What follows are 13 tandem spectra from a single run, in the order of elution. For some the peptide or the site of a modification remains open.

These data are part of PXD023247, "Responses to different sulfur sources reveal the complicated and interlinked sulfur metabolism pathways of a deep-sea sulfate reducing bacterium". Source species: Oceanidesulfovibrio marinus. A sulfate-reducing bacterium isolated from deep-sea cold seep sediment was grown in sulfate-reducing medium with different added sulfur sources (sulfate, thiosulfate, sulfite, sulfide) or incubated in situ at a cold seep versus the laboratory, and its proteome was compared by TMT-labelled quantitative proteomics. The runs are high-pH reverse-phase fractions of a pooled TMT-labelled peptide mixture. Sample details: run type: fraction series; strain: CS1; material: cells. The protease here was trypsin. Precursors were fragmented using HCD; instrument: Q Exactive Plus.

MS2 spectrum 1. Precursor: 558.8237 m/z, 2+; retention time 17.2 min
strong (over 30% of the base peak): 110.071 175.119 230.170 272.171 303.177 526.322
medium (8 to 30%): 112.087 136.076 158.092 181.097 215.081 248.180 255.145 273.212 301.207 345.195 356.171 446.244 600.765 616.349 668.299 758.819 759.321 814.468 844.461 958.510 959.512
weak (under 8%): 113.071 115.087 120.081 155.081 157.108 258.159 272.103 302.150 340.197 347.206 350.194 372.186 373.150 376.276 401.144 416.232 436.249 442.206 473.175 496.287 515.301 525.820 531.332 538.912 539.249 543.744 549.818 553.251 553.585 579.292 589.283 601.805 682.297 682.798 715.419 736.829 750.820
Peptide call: [TMT6plex]-DAVTVEPR picked at isotope +1
Conf.: probable
Interpreted peaks: 272.17 y2; 175.12 y1; 230.17 cleaved tag; 844.46 b6; 255.15 y2-NH3; 158.09 y1-NH3; 345.20 b1; 112.09 Imm-R-NH3; 616.35 b4; 715.42 b5; 515.30 b3; 157.11 y1-H2O; 416.23 b2

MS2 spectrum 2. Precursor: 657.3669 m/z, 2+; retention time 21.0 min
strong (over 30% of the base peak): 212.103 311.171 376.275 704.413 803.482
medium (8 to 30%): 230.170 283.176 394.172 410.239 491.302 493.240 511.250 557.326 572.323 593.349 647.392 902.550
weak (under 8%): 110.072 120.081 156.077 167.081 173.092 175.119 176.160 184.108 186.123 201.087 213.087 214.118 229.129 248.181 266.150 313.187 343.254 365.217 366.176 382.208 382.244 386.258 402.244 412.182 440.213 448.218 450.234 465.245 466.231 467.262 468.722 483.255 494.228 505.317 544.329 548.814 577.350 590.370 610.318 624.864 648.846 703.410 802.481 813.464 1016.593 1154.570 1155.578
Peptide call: EAPNVVGGVDK[TMT6plex]
Conf.: secure
Interpreted peaks: 704.41 y5; 212.10 internal PN; 311.17 internal PNV; 803.48 y6; 376.28 y1; 491.30 y2; 647.39 y4; 557.33 y9(2+); 493.24 b5-H2O; 230.17 cleaved tag; 410.24 internal PNVV; 394.17 b4-H2O; 511.25 b5; 902.55 y7; 590.37 y3; 184.11 internal PN-CO; 483.26 a5; 610.32 b6; 412.18 b4; 186.12 internal NV-CO; 214.12 internal NV; 1016.59 y8; 201.09 b2; 173.09 a2; 382.21 internal APNV; 494.23 b5-NH3; 467.26 internal PNVVG; 548.81 y9-NH3(2+); 402.24 y6(2+); 313.19 internal NVV

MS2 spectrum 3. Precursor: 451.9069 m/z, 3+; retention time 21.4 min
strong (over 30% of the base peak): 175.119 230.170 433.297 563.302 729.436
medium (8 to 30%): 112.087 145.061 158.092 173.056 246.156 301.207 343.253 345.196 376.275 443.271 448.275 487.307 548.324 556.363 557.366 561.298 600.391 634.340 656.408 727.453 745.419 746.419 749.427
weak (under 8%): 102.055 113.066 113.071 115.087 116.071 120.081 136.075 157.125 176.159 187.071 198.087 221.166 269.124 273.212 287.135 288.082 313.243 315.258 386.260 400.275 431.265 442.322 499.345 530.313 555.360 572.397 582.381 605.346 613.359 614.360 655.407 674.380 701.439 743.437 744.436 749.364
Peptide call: [TMT6plex]-AFDAN[Deamidated]GDGK[TMT6plex]
Conf.: secure
Interpreted peaks: 563.30 b3; 433.30 y2; 230.17 cleaved tag; 376.28 y1; 634.34 b4; 548.32 y3; 301.21 b1; 448.28 b2; 605.35 y4; 288.08 internal N[Deamidated]GD; 120.08 Imm-F; 530.31 y3-H2O; 273.21 a1; 749.36 b5

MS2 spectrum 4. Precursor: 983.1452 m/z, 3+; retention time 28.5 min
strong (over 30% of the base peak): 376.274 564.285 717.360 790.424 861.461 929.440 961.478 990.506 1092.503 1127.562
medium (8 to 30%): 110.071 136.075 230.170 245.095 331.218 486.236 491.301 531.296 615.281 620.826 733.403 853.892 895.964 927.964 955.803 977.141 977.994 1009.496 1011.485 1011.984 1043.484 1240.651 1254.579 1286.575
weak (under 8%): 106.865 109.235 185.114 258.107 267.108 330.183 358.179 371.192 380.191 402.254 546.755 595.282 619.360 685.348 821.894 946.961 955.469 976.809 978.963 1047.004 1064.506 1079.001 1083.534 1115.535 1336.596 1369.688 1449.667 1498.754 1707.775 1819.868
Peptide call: [TMT6plex]-TAEGEPDYPM[Oxidation]IQEIHEAGNQDK[TMT6plex] picked at isotope +1
Conf.: secure
Interpreted peaks: 961.48 precursor-CH4SO(3+); 1092.50 b8; 376.27 y1; 861.46 y6; 929.44 b7; 717.36 b5; 564.29 y8(2+); 1127.56 y8; 790.42 y5; 990.51 y7; 977.14 precursor-NH3(3+); 245.10 internal PM[Oxidation]; 110.07 Imm-H; 230.17 cleaved tag; 531.30 b3; 620.83 y9(2+); 1043.48 b16(2+); 136.08 Imm-Y; 1009.50 y15(2+); 927.96 y14(2+); 895.96 y14-CH4SO(2+); 491.30 y2; 486.24 internal PM[Oxidation]IQ; 331.22 b1; 615.28 internal PM[Oxidation]IQE; 1240.65 y9; 733.40 y4; 619.36 y3; 258.11 internal QE; 978.96 b15(2+); 402.25 b2; 1369.69 y10; 1115.54 y17(2+); 1819.87 b14; 267.11 internal HE; 358.18 internal PM[Oxidation]I; 685.35 y10(2+); 976.81 precursor-H2O(3+); 380.19 internal EIH; 1083.53 y17-CH4SO(2+); 1336.60 b10; 1449.67 b11; 1064.51 a8; 1079.00 b17(2+); 371.19 internal IQE

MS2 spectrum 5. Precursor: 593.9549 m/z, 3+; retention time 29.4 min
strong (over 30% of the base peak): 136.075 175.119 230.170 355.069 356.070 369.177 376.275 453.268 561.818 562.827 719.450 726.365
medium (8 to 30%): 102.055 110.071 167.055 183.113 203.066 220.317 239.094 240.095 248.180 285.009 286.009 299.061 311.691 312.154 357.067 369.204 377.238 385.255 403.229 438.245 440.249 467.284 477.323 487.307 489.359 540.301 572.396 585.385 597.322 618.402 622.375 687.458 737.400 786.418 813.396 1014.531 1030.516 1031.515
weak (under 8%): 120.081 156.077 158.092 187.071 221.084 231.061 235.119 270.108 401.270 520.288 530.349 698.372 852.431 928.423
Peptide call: [TMT6plex]-FYGESDDDYT[Dehydrated]K[TMT6plex]
Conf.: outside chance
Alternative assignments: [TMT6plex]-FYGESDDD[Dehydrated]YTK[TMT6plex] (outside chance)
The site of the modification is ambiguous.
Interpreted peaks, assuming the first: 376.28 y1; 230.17 cleaved tag; 136.08 Imm-Y; 726.37 b4; 622.38 y3; 597.32 b3; 540.30 b2; 377.24 b1; 737.40 y4; 102.06 Imm-E; 311.69 y3(2+); 369.20 y4(2+); 813.40 b5; 120.08 Imm-F; 852.43 y5; 928.42 b6; 698.37 a4

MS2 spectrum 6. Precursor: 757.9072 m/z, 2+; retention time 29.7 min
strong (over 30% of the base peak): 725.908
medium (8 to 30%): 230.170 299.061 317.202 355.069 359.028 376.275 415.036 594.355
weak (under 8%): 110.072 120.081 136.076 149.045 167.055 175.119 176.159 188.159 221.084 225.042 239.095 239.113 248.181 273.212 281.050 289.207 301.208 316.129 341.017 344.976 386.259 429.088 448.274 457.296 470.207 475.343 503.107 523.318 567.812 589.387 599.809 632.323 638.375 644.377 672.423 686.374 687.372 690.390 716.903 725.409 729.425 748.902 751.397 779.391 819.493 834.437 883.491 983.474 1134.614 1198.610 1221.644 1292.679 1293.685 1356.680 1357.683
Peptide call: [TMT6plex]-SPW[Dioxidation]FM[Oxidation]NVK[TMT6plex]
Conf.: probable
Interpreted peaks: 725.91 precursor-CH4SO(2+); 317.20 b1; 230.17 cleaved tag; 376.28 y1; 819.49 y5-CH4SO; 632.32 b3; 1134.61 y7-CH4SO; 289.21 a1; 751.40 a4; 748.90 precursor-H2O(2+); 599.81 y7(2+); 883.49 y5; 1198.61 y7; 589.39 y3; 672.42 y4-CH4SO; 567.81 y7-CH4SO(2+); 475.34 y2; 120.08 Imm-F; 779.39 b4; 386.26 a2

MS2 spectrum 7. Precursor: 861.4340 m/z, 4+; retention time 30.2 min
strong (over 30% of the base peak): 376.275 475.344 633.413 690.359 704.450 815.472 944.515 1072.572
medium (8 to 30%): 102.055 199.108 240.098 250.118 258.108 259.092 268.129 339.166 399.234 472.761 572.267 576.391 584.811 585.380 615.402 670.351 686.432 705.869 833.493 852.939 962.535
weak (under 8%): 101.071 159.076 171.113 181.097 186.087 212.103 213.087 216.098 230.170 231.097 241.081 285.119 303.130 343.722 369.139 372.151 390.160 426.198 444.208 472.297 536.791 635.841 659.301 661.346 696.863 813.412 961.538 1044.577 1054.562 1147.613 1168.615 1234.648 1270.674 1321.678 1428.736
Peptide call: [TMT6plex]-ELLTEEQPTSASGASSSGASSSGQEEAGTVK[TMT6plex] picked at isotope +2
Conf.: secure
Interpreted peaks: 376.28 y1; 1072.57 b7; 633.41 y4; 475.34 y2; 704.45 y5; 944.52 b6; 815.47 b5; 686.43 b4; 576.39 y3; 585.38 b3; 833.49 y6; 962.54 y7; 472.76 y7-H2O(2+); 199.11 internal PT; 615.40 y4-H2O; 258.11 internal EQ; 102.06 Imm-E; 259.09 internal EE; 240.10 internal EQ-H2O; 661.35 y11(2+); 181.10 internal PT-H2O; 444.21 internal PTSAS; 1147.61 y9; 171.11 internal PT-CO; 472.30 b2; 241.08 internal EE-H2O; 216.10 internal ASG; 536.79 y8-H2O(2+); 1044.58 a7; 230.17 cleaved tag; 101.07 Imm-Q; 1234.65 y10; 303.13 internal SASG; 231.10 internal TE; 1270.67 b9; 1054.56 b7-H2O; 1428.74 b11; 159.08 internal SA; 186.09 internal GQ; 213.09 internal TE-H2O; 343.72 y5-H2O(2+); 1321.68 y11

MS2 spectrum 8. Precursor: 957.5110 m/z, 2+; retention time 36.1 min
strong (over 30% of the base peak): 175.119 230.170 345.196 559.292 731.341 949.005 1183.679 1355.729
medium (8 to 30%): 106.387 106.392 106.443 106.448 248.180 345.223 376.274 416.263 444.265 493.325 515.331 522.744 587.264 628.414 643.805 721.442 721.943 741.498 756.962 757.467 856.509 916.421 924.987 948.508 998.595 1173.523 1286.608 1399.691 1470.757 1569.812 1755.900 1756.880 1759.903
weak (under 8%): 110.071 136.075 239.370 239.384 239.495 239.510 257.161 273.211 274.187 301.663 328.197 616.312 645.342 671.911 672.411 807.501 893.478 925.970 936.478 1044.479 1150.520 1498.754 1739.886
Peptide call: [TMT6plex]-DVDGDGQQEIIVAAVR
Conf.: secure
Interpreted peaks: 559.29 b3; 731.34 b5; 1183.68 y11; 1355.73 y13; 175.12 y1; 345.20 b1; 230.17 cleaved tag; 949.01 precursor-NH3(2+); 948.51 precursor-H2O(2+); 444.27 b2; 416.26 y4; 1470.76 y14; 1173.52 b9; 1286.61 b10; 1399.69 b11; 515.33 y5; 345.22 y3; 916.42 b7; 628.41 y6; 998.60 y9; 741.50 y7; 1044.48 b8; 274.19 y2; 257.16 y2-NH3; 1739.89 b15; 1498.75 b12; 328.20 y3-NH3; 616.31 b4

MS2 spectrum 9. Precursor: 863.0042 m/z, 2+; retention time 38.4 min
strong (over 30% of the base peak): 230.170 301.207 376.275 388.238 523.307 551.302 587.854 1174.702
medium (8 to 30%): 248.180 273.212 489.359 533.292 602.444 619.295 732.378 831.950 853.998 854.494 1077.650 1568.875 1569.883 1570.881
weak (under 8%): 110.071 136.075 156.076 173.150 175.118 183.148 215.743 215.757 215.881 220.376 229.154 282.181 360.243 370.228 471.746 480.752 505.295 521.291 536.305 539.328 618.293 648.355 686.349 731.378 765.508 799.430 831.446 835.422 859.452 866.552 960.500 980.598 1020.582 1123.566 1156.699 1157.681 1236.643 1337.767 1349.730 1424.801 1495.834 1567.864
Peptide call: [TMT6plex]-ASYPPNTYILK[TMT6plex]
Conf.: secure
Interpreted peaks: 551.30 b3; 1174.70 y8; 587.85 y8(2+); 388.24 b2; 230.17 cleaved tag; 376.28 y1; 523.31 a3; 301.21 b1; 489.36 y2; 1077.65 y7; 854.49 precursor-NH3(2+); 533.29 b3-H2O; 273.21 a1; 602.44 y3; 854.00 precursor-H2O(2+); 136.08 Imm-Y; 765.51 y4; 648.36 b4; 1424.80 y10; 1349.73 b10; 1337.77 y9; 1236.64 b9; 360.24 a2; 1123.57 b8; 686.35 internal PPNTYI; 866.55 y5; 539.33 y7(2+); 960.50 b7; 859.45 b6; 980.60 y6; 370.23 b2-H2O; 1156.70 y8-H2O; 1157.68 y8-NH3

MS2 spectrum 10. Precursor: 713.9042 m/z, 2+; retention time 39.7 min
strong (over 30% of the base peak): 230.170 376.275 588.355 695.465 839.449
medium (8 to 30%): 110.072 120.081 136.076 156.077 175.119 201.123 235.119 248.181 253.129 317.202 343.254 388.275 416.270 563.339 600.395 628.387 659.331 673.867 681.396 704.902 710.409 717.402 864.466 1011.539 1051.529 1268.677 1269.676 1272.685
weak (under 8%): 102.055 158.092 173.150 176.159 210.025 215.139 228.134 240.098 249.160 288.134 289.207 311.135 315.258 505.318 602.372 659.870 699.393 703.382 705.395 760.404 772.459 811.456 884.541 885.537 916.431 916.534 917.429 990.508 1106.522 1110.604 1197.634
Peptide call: [TMT6plex]-SVFFEPDK[TMT6plex]
Conf.: secure
Interpreted peaks: 376.28 y1; 230.17 cleaved tag; 588.36 y3; 839.45 b5; 317.20 b1; 416.27 b2; 563.34 b3; 120.08 Imm-F; 1051.53 b7; 1011.54 y6; 710.41 b4; 864.47 y5; 717.40 y4; 388.28 a2; 704.90 precursor-H2O(2+); 102.06 Imm-E; 289.21 a1; 811.46 a5; 705.40 precursor-NH3(2+); 699.39 y4-H2O; 1110.60 y7

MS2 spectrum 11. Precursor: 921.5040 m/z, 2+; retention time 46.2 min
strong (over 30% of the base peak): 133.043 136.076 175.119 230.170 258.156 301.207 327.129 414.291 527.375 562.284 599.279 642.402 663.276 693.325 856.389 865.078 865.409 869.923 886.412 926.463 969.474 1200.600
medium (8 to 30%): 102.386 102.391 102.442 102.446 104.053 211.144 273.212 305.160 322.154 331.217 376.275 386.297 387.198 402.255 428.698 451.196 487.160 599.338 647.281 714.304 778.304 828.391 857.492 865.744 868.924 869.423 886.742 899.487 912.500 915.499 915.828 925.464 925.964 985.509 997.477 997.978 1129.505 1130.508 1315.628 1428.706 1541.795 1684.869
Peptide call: [TMT6plex]-ALLDSQSLTGAYAFR
Conf.: probable
Interpreted peaks: 136.08 Imm-Y; 642.40 b4; 230.17 cleaved tag; 301.21 b1; 414.29 b2; 175.12 y1; 1200.60 y11; 527.38 b3; 1315.63 y12; 912.50 precursor-H2O(2+); 273.21 a1; 1541.80 y14; 1428.71 y13; 857.49 b6; 305.16 y2-NH3; 386.30 a2; 985.51 y9

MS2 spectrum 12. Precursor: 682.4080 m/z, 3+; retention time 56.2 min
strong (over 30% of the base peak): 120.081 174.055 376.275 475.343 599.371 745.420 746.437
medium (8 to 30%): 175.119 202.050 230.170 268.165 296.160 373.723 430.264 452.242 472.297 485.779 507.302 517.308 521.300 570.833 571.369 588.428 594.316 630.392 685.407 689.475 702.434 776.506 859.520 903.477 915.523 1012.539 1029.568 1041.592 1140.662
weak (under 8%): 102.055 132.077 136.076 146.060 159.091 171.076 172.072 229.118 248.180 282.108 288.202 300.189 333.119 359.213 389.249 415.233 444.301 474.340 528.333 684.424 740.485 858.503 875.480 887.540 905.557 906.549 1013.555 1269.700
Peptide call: [TMT6plex]-ALNAFLE[Dehydrated]AVESTLVK[TMT6plex]
Conf.: probable
Interpreted peaks: 475.34 y2; 376.28 y1; 746.44 b5; 120.08 Imm-F; 599.37 b4; 588.43 y3; 1041.59 b8; 296.16 internal LE[Dehydrated]A; 230.17 cleaved tag; 776.51 y5; 689.48 y4; 859.52 b6; 1140.66 b9; 905.56 y6; 528.33 b3; 229.12 internal VE; 102.06 Imm-E; 1269.70 b10; 887.54 y6-H2O

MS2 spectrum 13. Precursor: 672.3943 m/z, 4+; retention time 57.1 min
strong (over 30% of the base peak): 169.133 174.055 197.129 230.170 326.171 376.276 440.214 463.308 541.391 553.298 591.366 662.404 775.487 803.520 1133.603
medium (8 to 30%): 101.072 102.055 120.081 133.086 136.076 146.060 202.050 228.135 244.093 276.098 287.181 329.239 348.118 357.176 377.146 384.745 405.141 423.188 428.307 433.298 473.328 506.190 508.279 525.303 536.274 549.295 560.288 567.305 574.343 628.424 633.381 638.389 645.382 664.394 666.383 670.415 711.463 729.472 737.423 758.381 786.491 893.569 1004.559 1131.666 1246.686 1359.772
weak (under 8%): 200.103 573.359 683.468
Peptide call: [TMT6plex]-VVLSTGW[Dioxidation]EIIPVENILAQSK[TMT6plex]
Conf.: probable
Interpreted peaks: 662.40 y4; 463.31 y2; 591.37 y3; 376.28 y1; 775.49 y5; 1133.60 b8; 230.17 cleaved tag; 553.30 internal PVENI; 440.21 internal PVEN; 541.39 b3; 197.13 internal PV; 326.17 internal PVE; 169.13 internal PV-CO; 628.42 b4; 1359.77 b10; 428.31 b2; 664.39 y10(2+); 786.49 b6; 1246.69 b9; 1004.56 b7; 729.47 b5; 666.38 internal PVENIL; 102.06 Imm-E; 348.12 internal W[Dioxidation]E; 357.18 internal ENI; 405.14 internal GW[Dioxidation]E; 287.18 y3-H2O(2+); 244.09 internal EN; 228.14 internal NI; 329.24 b1; 574.34 y3-NH3; 506.19 internal TGW[Dioxidation]E; 276.10 internal GW[Dioxidation]; 1131.67 y8; 377.15 internal TGW[Dioxidation]; 101.07 Imm-Q; 645.38 y4-NH3; 711.46 b5-H2O; 200.10 internal AQ; 573.36 y3-H2O